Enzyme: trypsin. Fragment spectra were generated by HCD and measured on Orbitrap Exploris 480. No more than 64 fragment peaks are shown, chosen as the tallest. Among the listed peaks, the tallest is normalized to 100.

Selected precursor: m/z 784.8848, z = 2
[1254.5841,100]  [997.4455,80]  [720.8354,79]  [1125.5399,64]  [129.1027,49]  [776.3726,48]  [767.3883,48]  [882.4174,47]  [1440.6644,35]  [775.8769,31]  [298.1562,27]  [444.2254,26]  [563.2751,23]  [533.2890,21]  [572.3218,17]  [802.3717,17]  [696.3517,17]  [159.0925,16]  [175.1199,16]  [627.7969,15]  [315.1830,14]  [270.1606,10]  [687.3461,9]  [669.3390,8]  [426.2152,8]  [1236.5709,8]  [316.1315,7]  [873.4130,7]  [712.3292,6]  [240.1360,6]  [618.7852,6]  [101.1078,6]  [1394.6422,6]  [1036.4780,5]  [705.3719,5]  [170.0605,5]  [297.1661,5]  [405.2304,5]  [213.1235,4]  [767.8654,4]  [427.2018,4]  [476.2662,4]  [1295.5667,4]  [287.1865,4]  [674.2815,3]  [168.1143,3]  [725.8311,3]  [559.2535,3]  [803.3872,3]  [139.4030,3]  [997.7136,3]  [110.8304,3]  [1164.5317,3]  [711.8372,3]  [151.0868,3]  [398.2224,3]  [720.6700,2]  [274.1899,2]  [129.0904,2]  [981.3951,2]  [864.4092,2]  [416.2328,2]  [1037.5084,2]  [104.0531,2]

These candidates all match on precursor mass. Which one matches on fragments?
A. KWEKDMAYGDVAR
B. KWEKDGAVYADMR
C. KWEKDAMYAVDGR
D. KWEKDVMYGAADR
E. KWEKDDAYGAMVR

The answer is E. Matched b and y fragment ions: 14 for A, 14 for B, 14 for C, 14 for D and 25 for E.

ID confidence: confident, 99%
Interpreted peaks:
| m/z | ion |
|---|---|
| 175.1199 | y1 |
| 274.1899 | y2 |
| 405.2304 | y3 |
| 476.2662 | y4 |
| 533.2890 | y5 |
| 696.3517 | y6 |
| 767.3883 | y7 |
| 882.4174 | y8 |
| 997.4455 | y9 |
| 1125.5399 | y10 |
| 563.2751 | y10²⁺ |
| 1254.5841 | y11 |
| 627.7969 | y11²⁺ |
| 1440.6644 | y12 |
| 720.8354 | y12²⁺ |
| 315.1830 | b2 |
| 444.2254 | b3 |
| 572.3218 | b4 |
| 687.3461 | b5 |
| 802.3717 | b6 |
| 873.4130 | b7 |
| 1036.4780 | b8 |
| 1164.5317 | b10 |
| 1295.5667 | b11 |
| 1394.6422 | b12 |
| 864.4092 | y8-H2O |
| 1236.5709 | y11-H2O |
| 618.7852 | y11-H2O²⁺ |
| 711.8372 | y12-H2O²⁺ |
| 712.3292 | y12-NH3²⁺ |
| 298.1562 | b2-NH3 |
| 426.2152 | b3-H2O |
| 427.2018 | b3-NH3 |
| 669.3390 | b5-H2O |
| 101.1078 | a1 |
| 287.1865 | a2 |
| 416.2328 | a3 |
| 775.8769 | p-H2O²⁺ |
| 776.3726 | p-NH3²⁺ |
| 316.1315 | internal WE |
| 559.2535 | internal WEKD |
| 104.0531 | imm(M) |
| 159.0925 | imm(W) |